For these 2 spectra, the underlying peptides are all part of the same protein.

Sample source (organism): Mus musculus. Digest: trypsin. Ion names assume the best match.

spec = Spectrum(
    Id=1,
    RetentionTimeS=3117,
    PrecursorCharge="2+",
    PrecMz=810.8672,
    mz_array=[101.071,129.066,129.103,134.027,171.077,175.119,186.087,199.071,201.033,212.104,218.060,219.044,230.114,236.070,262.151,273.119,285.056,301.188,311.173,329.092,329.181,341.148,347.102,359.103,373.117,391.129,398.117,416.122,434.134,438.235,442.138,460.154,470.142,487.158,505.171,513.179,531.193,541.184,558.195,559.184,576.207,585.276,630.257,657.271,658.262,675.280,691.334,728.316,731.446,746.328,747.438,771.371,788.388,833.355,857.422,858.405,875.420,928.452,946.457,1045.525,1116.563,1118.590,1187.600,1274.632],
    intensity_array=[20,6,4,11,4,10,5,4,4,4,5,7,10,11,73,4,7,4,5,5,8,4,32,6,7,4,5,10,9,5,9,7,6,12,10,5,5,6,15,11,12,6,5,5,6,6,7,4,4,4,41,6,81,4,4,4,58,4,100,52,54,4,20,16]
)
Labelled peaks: 175.119: y_1; 212.104: internal-PGG; 218.060: b_2; 230.114: internal-SAA; 262.151: y_2; 329.092: b_3-H2O; 329.181: internal-SAAV; 347.102: b_3; 416.122: b_4-H2O; 434.134: b_4; 487.158: b_5-H2O; 505.171: b_5; 558.195: b_6-H2O; 559.184: b_6-NH3; 576.207: b_6; 657.271: b_7-H2O; 675.280: b_7; 691.334: y_7; 788.388: y_8; 875.420: y_9; 928.452: y_10-H2O; 946.457: y_10; 1045.525: y_11; 1116.563: y_12; 1187.600: y_13; 1274.632: y_14
Top candidate: C[Carbamidomethyl]GQ[Deamidated]SAAVASPGGSIDSR, very high

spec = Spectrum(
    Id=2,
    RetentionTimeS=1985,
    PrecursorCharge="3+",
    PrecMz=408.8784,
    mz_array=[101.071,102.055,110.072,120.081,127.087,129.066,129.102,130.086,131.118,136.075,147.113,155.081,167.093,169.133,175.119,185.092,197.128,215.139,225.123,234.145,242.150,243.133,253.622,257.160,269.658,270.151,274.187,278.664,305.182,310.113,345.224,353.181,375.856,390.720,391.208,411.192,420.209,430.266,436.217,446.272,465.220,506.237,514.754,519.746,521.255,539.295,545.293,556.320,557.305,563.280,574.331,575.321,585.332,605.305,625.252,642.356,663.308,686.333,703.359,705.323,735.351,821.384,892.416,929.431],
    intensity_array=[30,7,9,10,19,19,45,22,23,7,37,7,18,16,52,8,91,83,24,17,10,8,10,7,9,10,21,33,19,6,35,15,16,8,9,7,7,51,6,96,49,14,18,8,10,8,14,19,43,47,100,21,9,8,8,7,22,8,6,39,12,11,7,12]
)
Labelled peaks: 110.072: Imm-H; 129.102: y_1-H2O; 130.086: y_1-NH3; 147.113: y_1; 169.133: a_2; 197.128: b_2; 234.145: y_2; 305.182: y_3; 375.856: y_10(3+); 391.208: internal-PVH[Carbamidomethyl]; 420.209: y_4; 465.220: y_8(2+); 506.237: y_9-NH3(2+); 514.754: y_9(2+); 521.255: y_5; 563.280: y_10(2+); 605.305: b_5; 735.351: y_7; 929.431: y_8
Top candidate: VPVH[Carbamidomethyl]DVTDASK, high

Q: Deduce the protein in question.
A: Filamin-A (Flna, Q8BTM8).